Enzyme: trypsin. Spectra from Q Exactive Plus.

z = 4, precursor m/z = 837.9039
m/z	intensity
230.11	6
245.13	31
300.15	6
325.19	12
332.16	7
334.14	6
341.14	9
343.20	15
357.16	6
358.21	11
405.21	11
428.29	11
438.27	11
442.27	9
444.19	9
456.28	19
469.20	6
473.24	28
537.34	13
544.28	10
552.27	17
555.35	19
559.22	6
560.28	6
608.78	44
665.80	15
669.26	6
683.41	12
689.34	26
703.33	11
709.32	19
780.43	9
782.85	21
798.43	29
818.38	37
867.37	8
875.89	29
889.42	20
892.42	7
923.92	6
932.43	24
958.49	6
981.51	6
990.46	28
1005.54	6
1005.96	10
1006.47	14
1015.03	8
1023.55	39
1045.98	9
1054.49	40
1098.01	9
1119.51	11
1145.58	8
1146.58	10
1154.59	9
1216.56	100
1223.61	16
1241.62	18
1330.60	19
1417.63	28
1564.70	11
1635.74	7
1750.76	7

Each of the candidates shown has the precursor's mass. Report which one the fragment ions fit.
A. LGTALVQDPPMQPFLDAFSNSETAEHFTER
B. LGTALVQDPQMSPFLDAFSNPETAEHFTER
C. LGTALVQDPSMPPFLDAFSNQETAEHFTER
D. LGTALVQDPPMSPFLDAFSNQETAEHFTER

Answer: B (LGTALVQDPQMSPFLDAFSNPETAEHFTER).

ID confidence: 99%
Assignments:
230.11 → internal GTA
245.13 → internal PF
300.15 → internal LDA
325.19 → b4-H2O
332.16 → internal SPF
334.14 → internal DAF
341.14 → internal QDP
343.20 → b4
357.16 → internal PQM
358.21 → internal PFL
405.21 → y3
428.29 → a5
438.27 → b5-H2O
444.19 → internal PQMS
456.28 → b5
469.20 → internal QDPQ
473.24 → internal PFLD
537.34 → b6-H2O
544.28 → internal PFLDA
552.27 → y4
555.35 → b6
608.78 → y10²⁺
665.80 → y11²⁺
683.41 → b7
689.34 → y5
703.33 → y18³⁺
709.32 → y12²⁺
780.43 → b8-H2O
782.85 → y13²⁺
798.43 → b8
818.38 → y6
867.37 → y15-NH3²⁺
875.89 → y15²⁺
889.42 → y7
923.92 → y16-NH3²⁺
932.43 → y16²⁺
990.46 → y8
1005.54 → b10-H2O
1005.96 → y17²⁺
1006.47 → y17²⁺ M+1
1023.55 → b10
1045.98 → y18-NH3²⁺
1054.49 → y18²⁺
1098.01 → y19²⁺
1119.51 → y9
1154.59 → b11
1216.56 → y10
1223.61 → b12-H2O
1241.62 → b12
1330.60 → y11
1417.63 → y12
1564.70 → y13
1635.74 → y14
1750.76 → y15